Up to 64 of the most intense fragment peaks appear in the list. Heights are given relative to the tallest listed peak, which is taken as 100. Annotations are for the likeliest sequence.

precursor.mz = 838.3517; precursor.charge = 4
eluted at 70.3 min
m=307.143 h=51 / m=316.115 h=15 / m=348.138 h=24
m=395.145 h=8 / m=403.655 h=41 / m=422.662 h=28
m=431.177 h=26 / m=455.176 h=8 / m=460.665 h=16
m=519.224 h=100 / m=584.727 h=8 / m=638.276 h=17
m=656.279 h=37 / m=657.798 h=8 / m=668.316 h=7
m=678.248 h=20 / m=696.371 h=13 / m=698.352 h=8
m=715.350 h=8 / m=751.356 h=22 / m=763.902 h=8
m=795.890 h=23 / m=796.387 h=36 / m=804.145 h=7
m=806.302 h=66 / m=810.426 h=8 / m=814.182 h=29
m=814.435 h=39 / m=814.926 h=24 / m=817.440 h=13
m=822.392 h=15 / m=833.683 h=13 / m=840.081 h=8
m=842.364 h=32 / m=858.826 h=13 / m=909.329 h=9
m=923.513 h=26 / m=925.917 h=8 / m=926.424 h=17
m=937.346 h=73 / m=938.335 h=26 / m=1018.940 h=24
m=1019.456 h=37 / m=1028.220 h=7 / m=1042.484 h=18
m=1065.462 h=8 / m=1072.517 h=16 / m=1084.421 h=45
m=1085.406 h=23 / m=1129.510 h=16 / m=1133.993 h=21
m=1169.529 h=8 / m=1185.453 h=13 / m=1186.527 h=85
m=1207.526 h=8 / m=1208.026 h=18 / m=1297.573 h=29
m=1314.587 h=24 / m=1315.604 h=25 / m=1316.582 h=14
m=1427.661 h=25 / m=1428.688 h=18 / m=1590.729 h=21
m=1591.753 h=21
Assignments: 307.143 -> y2; 316.115 -> int(EGE); 395.145 -> b6-17^2+; 403.655 -> b6^2+; 460.665 -> b7-17^2+; 519.224 -> y4; 584.727 -> b9-17^2+; 638.276 -> y5-18; 656.279 -> y5; 657.798 -> y11^2+; 678.248 -> b5; 806.302 -> b6; 842.364 -> y6; 925.917 -> y15^2+; 926.424 -> y15^2+ isotope; 937.346 -> b7; 1018.940 -> y17^2+; 1042.484 -> y8; 1084.421 -> b8; 1129.510 -> y9; 1133.993 -> y19^2+; 1185.453 -> b9; 1186.527 -> y10; 1207.526 -> y20^2+; 1208.026 -> y20^2+ isotope; 1297.573 -> y11-17; 1314.587 -> y11; 1427.661 -> y12; 1590.729 -> y13
Putative peptide: C[Carbamidomethyl]SRC[Carbamidomethyl]NQMFTEGEEMYLQGSTVWHPDC[Carbamidomethyl]K, probability 99%
Elemental formula: C139H208N40O47S5
Explained intensity: 58%
Backbone bonds with an ion: 17 of 26
Protein: Actin-binding LIM protein 1 (ABLIM1, O14639)
Taxon: Homo sapiens
Observed mass: 3349.378 Da
Residues the ladder does not order: C1-N5, G11-E12, E13-M14, T20-V21, P24-D25, C26-K27

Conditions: Organism: Homo sapiens. Sample conditions: strain: U2OS; treatment: hydroxyurea; time: 24 h; extract: His10-SUMO-2 conjugate purification (denaturing). Protein digestion was performed with trypsin. How were the ions fragmented? By HCD.